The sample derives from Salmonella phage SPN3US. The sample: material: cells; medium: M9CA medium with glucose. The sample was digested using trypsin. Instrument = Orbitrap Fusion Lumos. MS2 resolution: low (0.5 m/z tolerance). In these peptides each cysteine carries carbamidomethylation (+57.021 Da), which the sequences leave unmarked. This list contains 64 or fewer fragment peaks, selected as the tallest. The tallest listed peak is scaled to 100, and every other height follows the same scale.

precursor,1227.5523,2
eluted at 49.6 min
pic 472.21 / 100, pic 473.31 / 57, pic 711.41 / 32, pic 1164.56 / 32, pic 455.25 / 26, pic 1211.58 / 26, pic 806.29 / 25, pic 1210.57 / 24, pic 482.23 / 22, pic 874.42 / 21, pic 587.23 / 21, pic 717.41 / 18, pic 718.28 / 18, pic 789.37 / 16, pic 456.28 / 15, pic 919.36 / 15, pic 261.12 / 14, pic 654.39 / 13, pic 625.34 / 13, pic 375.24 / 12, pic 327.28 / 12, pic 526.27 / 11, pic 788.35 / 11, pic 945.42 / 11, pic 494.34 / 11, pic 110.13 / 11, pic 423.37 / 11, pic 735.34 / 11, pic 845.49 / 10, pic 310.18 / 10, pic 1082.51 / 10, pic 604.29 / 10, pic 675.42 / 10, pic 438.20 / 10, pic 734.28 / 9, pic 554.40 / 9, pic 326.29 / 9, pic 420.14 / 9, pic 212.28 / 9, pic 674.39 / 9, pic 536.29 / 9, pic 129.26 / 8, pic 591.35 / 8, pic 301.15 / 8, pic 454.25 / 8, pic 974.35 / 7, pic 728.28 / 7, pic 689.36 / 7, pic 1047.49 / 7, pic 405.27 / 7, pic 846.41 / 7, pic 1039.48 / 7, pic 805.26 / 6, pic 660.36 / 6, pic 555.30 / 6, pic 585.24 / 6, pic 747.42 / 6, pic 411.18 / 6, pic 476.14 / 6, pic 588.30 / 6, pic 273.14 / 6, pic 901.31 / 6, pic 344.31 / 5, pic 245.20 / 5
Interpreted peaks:
m/z 261.12: y2+ +NK
m/z 375.24: y3+ +N
m/z 472.21: y4+ +P
m/z 587.23: y5+ +D
m/z 674.39: y6+ +S
m/z 788.35: y7+ +N
m/z 805.26: y14++
m/z 245.20: b2+ +LM
m/z 554.40: b5+ +ATH
m/z 717.41: b6+ +Y
m/z 845.49: b7+ +Q
m/z 454.25: y4-H2O+
m/z 455.25: y4-NH3+
m/z 536.29: b5-H2O+
m/z 526.27: a5+
m/z 689.36: a6+
m/z 945.42: a8+
m/z 110.13: H immonium
m/z 588.30: y5+ iso1
m/z 846.41: b7+ iso1
Shortlist:
1. LMATHYQQTNLDSYNSDPNNK | 99%
Mods: none
Molecular formula: C103H156N30O38S
Calculated mass: 2453.0918 Da
Error: -0.7 ppm
Backbone bonds with an ion: 10 of 20
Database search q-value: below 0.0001
Neutral mass: 2453.090 Da
Residues whose order the peaks leave open: L1-M2, A3-H5, Q8-Y14, N20-K21